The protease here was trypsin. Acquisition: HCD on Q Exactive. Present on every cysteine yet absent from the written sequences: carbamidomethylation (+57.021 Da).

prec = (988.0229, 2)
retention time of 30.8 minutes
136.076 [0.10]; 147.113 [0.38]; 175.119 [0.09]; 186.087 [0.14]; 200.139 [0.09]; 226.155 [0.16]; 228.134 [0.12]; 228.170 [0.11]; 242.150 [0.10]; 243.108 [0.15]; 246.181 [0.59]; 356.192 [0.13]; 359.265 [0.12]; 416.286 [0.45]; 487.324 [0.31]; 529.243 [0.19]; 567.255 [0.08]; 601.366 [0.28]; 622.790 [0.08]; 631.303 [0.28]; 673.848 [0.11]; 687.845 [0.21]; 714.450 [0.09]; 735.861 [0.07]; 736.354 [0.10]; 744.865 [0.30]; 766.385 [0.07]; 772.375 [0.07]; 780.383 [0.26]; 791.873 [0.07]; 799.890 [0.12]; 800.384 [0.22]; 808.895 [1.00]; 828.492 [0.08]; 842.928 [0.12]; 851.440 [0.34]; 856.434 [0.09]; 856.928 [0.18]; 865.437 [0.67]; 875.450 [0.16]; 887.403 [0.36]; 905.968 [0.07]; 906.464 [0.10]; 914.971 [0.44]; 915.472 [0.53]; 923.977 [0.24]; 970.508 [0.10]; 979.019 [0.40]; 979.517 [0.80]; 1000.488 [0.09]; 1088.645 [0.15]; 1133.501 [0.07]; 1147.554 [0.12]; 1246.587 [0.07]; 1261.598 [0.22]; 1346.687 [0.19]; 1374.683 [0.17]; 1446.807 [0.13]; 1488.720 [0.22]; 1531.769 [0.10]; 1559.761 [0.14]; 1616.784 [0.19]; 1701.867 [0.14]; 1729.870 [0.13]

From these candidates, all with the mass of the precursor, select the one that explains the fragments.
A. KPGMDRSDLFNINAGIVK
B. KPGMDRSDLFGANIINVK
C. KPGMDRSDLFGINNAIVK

The peptide is KPGMDRSDLFNINAGIVK (A). Compare the matched b and y ions: 31 for A, 16 for B and 19 for C.

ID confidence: confident, 99%
Fragment annotation: 147.113 y1; 186.087 int. NA; 200.139 int. NI-CO; 226.155 b2; 228.134 int. NI; 228.170 y2-H2O; 242.150 int. AGI; 243.108 int. NAG; 246.181 y2; 356.192 int. INAG; 359.265 y3; 416.286 y4; 487.324 y5; 529.243 b5; 601.366 y6; 622.790 b11-NH3++; 631.303 b11++; 687.845 b12++; 714.450 y7; 735.861 b13-H2O++; 736.354 b13-NH3++; 744.865 b13++; 772.375 b7; 780.383 b14++; 799.890 b15-H2O++; 800.384 b15-NH3++; 808.895 b15++; 828.492 y8; 856.434 b16-H2O++; 856.928 b16-NH3++; 865.437 b16++; 875.450 y16++; 887.403 b8; 905.968 b17-H2O++; 906.464 b17-NH3++; 914.971 b17++; 915.472 b17++ iso1; 923.977 y17++; 979.019 parent-H2O++; 979.517 parent-NH3++; 1000.488 b9; 1088.645 y10; 1147.554 b10; 1261.598 b11; 1346.687 a12; 1374.683 b12; 1446.807 y13; 1488.720 b13; 1531.769 a14; 1559.761 b14; 1616.784 b15; 1701.867 a16; 1729.870 b16